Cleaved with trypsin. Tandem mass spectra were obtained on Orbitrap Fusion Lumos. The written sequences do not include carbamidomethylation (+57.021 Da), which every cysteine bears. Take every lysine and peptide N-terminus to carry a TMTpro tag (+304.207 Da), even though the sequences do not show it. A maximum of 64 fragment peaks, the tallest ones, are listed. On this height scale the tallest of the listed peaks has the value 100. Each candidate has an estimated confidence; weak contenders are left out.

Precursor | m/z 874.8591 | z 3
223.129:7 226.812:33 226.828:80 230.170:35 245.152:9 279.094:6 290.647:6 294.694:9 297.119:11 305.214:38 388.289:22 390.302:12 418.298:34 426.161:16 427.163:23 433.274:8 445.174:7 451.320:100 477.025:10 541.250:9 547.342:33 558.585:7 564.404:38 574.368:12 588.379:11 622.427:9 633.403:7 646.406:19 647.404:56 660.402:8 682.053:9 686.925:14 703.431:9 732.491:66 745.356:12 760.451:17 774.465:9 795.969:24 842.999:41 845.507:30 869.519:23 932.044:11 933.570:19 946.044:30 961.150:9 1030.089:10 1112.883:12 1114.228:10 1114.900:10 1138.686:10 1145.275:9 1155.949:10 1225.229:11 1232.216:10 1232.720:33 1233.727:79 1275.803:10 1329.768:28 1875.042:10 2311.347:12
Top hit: IEVGASKPEAVSNPALK (almost certain, 99%)
Modifications: only the fixed ones; Elemental formula: C99[13C]21H203N23[15N]6O34; Calculated mass: 2621.5574 Da; Backbone bonds with an ion: 13 of 16; Protein's organism: Bdellovibrio bacteriovorus; Termini: one end was not made by the enzyme; Residues the ladder does not order: S6-K7, S12-N13, P14-A15
Annotated peaks:
* 451.320 = y(1)
* 564.404 = y(2)
* 732.491 = y(4)
* 933.570 = y(6)
* 1232.720 = y(9)
* 1329.768 = y(10)
* 418.298 = b(1)
* 547.342 = b(2)
* 646.406 = b(3)
* 703.431 = b(4)
* 774.465 = b(5)
* 647.404 = b(7) 2+
* 760.451 = b(9) 2+
* 795.969 = b(10) 2+
* 845.507 = b(11) 2+
* 946.044 = b(13) 2+
* 1030.089 = b(15) 2+
* 1275.803 = b(7)-H2O
* 686.925 = b(8)-H2O 2+
* 390.302 = a(1)
* 305.214 = intact tag